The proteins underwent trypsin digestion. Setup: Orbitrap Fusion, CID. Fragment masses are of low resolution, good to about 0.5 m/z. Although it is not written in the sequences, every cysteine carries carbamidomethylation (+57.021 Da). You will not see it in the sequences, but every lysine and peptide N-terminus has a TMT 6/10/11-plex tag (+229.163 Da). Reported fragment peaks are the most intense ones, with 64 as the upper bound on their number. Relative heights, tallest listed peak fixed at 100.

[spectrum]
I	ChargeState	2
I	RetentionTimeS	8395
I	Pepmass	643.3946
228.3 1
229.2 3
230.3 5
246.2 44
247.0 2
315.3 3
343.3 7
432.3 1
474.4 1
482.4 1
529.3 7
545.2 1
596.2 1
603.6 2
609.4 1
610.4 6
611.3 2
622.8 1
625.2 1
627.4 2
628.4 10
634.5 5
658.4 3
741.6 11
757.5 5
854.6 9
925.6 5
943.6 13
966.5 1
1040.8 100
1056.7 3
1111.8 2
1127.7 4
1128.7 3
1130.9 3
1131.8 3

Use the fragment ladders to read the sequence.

The precursor at m/z 643.3946, charge 2+, has a neutral mass of 1284.775 Da.

y series, C-terminal residue first, counted from water plus a proton (19.018):
y2 246.2: +227.2 = a mass that would fit A + R, or L/I + N, or Q + V
y 658.4: +412.2 = a stretch of undetermined residues
y 757.5: +99.1 = V
y 943.6: +186.1 = W
MH+ exceeds the last y ion by 342.2, corresponding to L/I with the terminal +229.16

b series (read from the N-terminus; start 1.007, a proton):
b1 343.3: +342.3 = L/I with the terminal +229.16
b2 529.3: +186.0 = W
b3 628.4: +99.1 = V
b4 741.6: +113.2 = L/I
b5 854.6: +113.0 = L/I
b6 925.6: +71.0 = A
b7 1040.8: +115.2 = D
b8 1111.8: +71.0 = A
(MH+ - H2O) less the final b ion: 156.0 = R

The peptide in the match is LWVILADAR, at 1284.776 Da by calculation. The mass differences alone cannot distinguish L from I.

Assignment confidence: 0.99
Ions assigned:
m/z 246.2: y2
m/z 658.4: y6
m/z 757.5: y7
m/z 943.6: y8
m/z 343.3: b1
m/z 529.3: b2
m/z 628.4: b3
m/z 741.6: b4
m/z 854.6: b5
m/z 925.6: b6
m/z 1040.8: b7
m/z 1111.8: b8
m/z 229.2: y2-NH3
m/z 610.4: b3-H2O
m/z 315.3: a1
m/z 634.5: precursor-H2O++
m/z 611.3: b3-H2O isotope